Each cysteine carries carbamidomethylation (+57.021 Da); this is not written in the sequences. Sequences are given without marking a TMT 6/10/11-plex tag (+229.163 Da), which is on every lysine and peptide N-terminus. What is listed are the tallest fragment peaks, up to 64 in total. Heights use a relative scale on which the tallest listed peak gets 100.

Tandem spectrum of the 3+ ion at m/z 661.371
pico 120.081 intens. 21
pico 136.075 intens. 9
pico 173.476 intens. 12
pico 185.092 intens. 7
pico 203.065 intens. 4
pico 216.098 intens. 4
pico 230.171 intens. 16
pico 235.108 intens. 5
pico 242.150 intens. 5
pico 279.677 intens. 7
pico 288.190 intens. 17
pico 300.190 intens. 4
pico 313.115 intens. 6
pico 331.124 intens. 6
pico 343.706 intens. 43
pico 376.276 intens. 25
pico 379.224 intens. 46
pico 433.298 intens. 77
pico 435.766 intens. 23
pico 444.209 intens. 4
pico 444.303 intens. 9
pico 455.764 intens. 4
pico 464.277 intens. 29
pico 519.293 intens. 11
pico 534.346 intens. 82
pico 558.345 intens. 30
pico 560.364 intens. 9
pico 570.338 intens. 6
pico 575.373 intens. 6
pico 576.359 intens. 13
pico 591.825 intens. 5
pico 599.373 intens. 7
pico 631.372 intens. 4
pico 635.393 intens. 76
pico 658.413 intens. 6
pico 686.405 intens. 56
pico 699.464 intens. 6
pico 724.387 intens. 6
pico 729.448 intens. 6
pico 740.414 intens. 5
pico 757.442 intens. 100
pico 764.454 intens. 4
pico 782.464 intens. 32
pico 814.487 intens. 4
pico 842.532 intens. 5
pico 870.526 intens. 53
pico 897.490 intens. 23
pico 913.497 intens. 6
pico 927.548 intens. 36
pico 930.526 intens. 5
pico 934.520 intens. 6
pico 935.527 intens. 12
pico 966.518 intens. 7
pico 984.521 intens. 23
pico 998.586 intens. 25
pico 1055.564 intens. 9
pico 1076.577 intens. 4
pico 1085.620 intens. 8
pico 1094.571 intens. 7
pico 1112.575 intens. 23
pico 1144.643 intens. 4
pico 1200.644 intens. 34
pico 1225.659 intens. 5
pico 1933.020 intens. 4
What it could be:
1. TLNQALGASDFTTGK 99%
Bonds covered: 13 of 14
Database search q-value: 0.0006
Residues whose order the peaks leave open: T1-L2
Peak labels:
120.08	Imm-F
203.07	SD internal
216.10	GAS internal
230.17	cleaved tag
242.15	ALG internal
331.12	GASD internal
376.28	y1
433.30	y2
444.30	b2
534.35	y3
558.35	b3
635.39	y4
658.41	a4
686.41	b4
729.45	a5
740.41	b5-NH3
757.44	b5
764.45	y5-H2O
782.46	y5
842.53	a6
870.53	b6
897.49	y6
927.55	b7
966.52	y7-H2O
984.52	y7
998.59	b8
1055.56	y8
1085.62	b9
1094.57	y9-H2O
1112.58	y9
1200.64	b10
1225.66	y10

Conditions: The origin of the sample is Chlamydomonas reinhardtii. Recorded for this sample: material: extracellular vesicles from culture medium. Proteins were cut into peptides with trypsin. Acquired on Orbitrap Fusion with HCD.